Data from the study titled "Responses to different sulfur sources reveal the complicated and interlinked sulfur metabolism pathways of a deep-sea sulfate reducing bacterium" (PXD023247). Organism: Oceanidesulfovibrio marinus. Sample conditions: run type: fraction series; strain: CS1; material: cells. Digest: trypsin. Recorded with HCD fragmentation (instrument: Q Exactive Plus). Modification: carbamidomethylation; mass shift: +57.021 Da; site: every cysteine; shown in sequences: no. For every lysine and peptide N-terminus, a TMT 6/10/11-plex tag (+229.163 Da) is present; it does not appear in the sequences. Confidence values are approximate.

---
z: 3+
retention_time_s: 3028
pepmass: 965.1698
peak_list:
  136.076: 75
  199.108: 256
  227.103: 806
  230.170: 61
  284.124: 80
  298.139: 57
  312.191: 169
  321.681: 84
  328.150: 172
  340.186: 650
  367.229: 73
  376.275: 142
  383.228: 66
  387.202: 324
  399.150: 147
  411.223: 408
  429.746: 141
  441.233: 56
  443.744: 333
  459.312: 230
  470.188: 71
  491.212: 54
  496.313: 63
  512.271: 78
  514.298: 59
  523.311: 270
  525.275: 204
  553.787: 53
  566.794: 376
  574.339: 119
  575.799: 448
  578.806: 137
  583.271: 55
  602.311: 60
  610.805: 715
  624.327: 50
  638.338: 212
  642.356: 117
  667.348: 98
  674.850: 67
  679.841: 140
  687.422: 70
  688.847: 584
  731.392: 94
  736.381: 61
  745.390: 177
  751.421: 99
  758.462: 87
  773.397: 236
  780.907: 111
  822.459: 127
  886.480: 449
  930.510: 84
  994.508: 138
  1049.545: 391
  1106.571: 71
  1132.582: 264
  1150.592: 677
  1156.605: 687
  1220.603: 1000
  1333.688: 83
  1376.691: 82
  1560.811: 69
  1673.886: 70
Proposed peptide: HFQMIYTPEIALPEGDALDM[Oxidation]K (99%)
Modified residues: oxidation on M20 | Explained intensity: 93% | Bond coverage: 18 of 20 | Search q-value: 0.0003 | Protein: DUF4198 domain-containing protein (DQK91_18590, A0A6P1ZCS2) | Protein's organism: Oceanidesulfovibrio marinus | Stretches of unproven order: P13-E14, G15-D16
Matched peaks:
136.076 → Y immonium
199.108 → internal TP
227.103 → internal PE
230.170 → cleaved tag
284.124 → internal PEG
321.681 → b3^2
328.150 → internal TPE
340.186 → internal PEI
367.229 → b1
376.275 → y1
387.202 → b4^2
399.150 → internal PEGD
411.223 → internal PEIA
441.233 → internal TPEI
443.744 → b5^2
459.312 → y2-CH4SO
470.188 → internal PEGDA
491.212 → internal YTPE
514.298 → b2
523.311 → y2
525.275 → b6^2
566.794 → b7-H2O^2
574.339 → y3-CH4SO
575.799 → b7^2
578.806 → y9-CH4SO^2
583.271 → internal PEGDAL
610.805 → y9^2
624.327 → b8^2
638.338 → y3
642.356 → b3
667.348 → y10^2
679.841 → b9-H2O^2
687.422 → y4-CH4SO
688.847 → b9^2
736.381 → b10-H2O^2
745.390 → b10^2
751.421 → y4
758.462 → y5-CH4SO
773.397 → b4
780.907 → b11^2
822.459 → y5
886.480 → b5
930.510 → y7-CH4SO
994.508 → y7
1049.545 → b6
1132.582 → b7-H2O
1150.592 → b7
1156.605 → y9-CH4SO
1220.603 → y9
1333.688 → y10
1376.691 → b9
1560.811 → b11
1673.886 → b12